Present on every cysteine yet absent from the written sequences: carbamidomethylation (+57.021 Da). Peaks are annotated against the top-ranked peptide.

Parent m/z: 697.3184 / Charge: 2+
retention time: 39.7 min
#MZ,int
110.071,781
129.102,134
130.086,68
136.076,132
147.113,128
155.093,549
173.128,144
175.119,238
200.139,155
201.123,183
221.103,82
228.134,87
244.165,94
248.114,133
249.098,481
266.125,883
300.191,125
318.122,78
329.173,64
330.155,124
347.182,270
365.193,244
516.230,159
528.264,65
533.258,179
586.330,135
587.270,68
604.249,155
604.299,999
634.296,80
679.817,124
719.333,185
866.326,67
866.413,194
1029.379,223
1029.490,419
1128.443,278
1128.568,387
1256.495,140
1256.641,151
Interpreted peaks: y1 (175.119); y4 (533.258); y5 (604.299); y6 (719.333); b2 (266.125); b3 (365.193); b4 (528.264); y2-NH3 (318.122); y4-NH3 (516.230); y5-NH3 (587.270); b2-H2O (248.114); b2-NH3 (249.098); b3-H2O (347.182); int QV-CO (200.139); int QV (228.134); imm. H (110.071); imm. Y (136.076)
Proposed sequence: HQVYFDAPTCR
Estimated confidence: 99%
Molecular formula: C61H88N18O18S
Calculated monoisotopic mass: 1392.6245 Da
Precursor error: -1.6 ppm
Explained intensity: 56%
Protein's organism: Homo sapiens
Precursor neutral mass: 1392.622 Da
Stretches of unproven order: H1-Q2, P8-C10

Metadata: Taxonomy: Homo sapiens. Sample details: clinical group: histologically normal; time: adult; material: frontal cortex; extract: basic reversed-phase peptide fractionation; method: basic reversed-phase fractionation, LTQ Orbitrap Elite; fraction: 23. Fragmentation = HCD.